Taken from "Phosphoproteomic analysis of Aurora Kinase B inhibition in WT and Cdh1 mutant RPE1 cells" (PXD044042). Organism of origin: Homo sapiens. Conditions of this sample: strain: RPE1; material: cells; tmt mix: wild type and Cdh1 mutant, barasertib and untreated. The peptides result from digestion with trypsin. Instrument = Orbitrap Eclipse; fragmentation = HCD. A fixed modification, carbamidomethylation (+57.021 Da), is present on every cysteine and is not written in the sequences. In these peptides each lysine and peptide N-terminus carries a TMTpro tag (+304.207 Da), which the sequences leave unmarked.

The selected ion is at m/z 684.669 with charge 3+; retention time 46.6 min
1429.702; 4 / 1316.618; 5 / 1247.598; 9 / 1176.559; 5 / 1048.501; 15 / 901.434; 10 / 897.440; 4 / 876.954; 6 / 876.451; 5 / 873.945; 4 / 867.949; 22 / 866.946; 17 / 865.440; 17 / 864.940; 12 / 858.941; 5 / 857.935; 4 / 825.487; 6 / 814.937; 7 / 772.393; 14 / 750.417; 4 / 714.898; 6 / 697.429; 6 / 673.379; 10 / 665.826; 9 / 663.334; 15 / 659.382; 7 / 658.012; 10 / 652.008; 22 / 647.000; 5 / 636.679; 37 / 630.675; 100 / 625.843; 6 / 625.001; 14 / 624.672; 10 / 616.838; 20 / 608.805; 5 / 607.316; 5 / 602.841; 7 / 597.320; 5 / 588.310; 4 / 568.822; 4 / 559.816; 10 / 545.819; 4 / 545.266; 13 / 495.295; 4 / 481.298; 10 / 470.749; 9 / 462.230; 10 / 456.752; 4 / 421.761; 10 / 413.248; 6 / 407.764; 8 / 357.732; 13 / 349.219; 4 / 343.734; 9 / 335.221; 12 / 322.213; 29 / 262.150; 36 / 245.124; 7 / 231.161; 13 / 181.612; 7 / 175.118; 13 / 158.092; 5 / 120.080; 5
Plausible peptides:
  RLS[Phospho]AQFENLM[Oxidation]AESR (secure, 99%)
Theoretical neutral mass: 2050.9832 Da | Intensity explained: 43% | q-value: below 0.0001 | Protein match: Syncoilin (SYNC, Q9H7C4) | Protein's organism: Homo sapiens | Residues the ladder does not order: L2-Q5, F6-E7, L9-M10, A11-E12
Annotation:
1429.702; 4 n/a / 1316.618; 5 n/a / 1247.598; 9 y11-CH4SO+ / 1176.559; 5 y10-CH4SO+ / 1048.501; 15 y9-CH4SO+ / 901.434; 10 y8-CH4SO+ / 897.440; 4 n/a / 876.954; 6 n/a / 876.451; 5 n/a / 873.945; 4 n/a / 867.949; 22 n/a / 866.946; 17 n/a / 865.440; 17 n/a / 864.940; 12 n/a / 858.941; 5 n/a / 857.935; 4 n/a / 825.487; 6 n/a / 814.937; 7 n/a / 772.393; 14 y7-CH4SO+ / 750.417; 4 n/a / 714.898; 6 n/a / 697.429; 6 n/a / 673.379; 10 b9-H3PO4++ / 665.826; 9 b8++ / 663.334; 15 parent-CH4SO+++ / 659.382; 7 n/a / 658.012; 10 n/a / 652.008; 22 parent-H3PO4+++ / 647.000; 5 n/a / 636.679; 37 n/a / 630.675; 100 n/a / 625.843; 6 n/a / 625.001; 14 n/a / 624.672; 10 n/a / 616.838; 20 b8-H3PO4++ / 608.805; 5 b7++ / 607.316; 5 n/a / 602.841; 7 n/a / 597.320; 5 n/a / 588.310; 4 n/a / 568.822; 4 n/a / 559.816; 10 b7-H3PO4++ / 545.819; 4 n/a / 545.266; 13 y5-CH4SO+ / 495.295; 4 b6-H3PO4++ / 481.298; 10 n/a / 470.749; 9 b5++ / 462.230; 10 y4+ / 456.752; 4 n/a / 421.761; 10 b5-H3PO4++ / 413.248; 6 n/a / 407.764; 8 n/a / 357.732; 13 b4-H3PO4++ / 349.219; 4 n/a / 343.734; 9 n/a / 335.221; 12 n/a / 322.213; 29 b3-H3PO4++ / 262.150; 36 y2+ / 245.124; 7 y2-NH3+ / 231.161; 13 b1++ / 181.612; 7 n/a / 175.118; 13 y1+ / 158.092; 5 y1-NH3+ / 120.080; 5 F immonium